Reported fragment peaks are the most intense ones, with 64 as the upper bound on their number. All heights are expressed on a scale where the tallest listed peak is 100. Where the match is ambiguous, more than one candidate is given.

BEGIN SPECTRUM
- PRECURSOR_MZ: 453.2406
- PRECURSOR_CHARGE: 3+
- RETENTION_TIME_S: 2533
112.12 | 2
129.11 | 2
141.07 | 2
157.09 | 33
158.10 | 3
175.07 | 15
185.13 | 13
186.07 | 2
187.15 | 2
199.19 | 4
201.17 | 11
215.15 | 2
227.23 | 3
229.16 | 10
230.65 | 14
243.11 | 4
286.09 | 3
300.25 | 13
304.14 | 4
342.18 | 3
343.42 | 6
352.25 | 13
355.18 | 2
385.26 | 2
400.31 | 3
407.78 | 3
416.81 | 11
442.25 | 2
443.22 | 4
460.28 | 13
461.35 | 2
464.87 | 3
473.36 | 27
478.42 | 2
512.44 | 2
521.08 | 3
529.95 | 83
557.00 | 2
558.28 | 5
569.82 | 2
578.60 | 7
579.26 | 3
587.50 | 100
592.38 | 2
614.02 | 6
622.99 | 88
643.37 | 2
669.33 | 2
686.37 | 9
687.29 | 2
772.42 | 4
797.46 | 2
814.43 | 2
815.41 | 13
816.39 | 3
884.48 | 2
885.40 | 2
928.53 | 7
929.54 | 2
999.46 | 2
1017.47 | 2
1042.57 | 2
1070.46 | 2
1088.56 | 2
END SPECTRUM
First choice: LADLLEQDRER
Match confidence: 0.99
Modifications: none
Precursor mass error: +0.2 ppm
Share of listed intensity explained: 81%
Bonds covered: 9 of 10
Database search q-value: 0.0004
Neutral mass: 1356.700 Da
Order taken from the database: Q7-D8
Ion assignments: y_1-H2O or a_2 157.09, y_1 175.07, b_2 185.13, y_5-H2O+++ 229.16, y_3++ 230.65, y_2-H2O 286.09, b_3 300.25, y_2 304.14, y_5++ 352.25, a_4 385.26, y_6-H2O++ 407.78, y_6++ 416.81, y_3-NH3 443.22, y_3 460.28, y_3 isotope 461.35, y_7++ 473.36, y_8++ 529.95, y_4-NH3 558.28, y_9++ 587.50, y_10++ 622.99, y_5-NH3 686.37, y_5-NH3 isotope 687.29, y_6-H2O 814.43, y_6-NH3 815.41, y_6-NH3 isotope 816.39

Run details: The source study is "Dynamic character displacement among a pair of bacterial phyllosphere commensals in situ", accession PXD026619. Organisms in this study: Rhizobium sp. Leaf68 and Sphingomonas sp. Leaf257. Protease for the digest: trypsin. Acquisition: HCD on Orbitrap Fusion. Fragment m/z values are accurate only to about 0.5.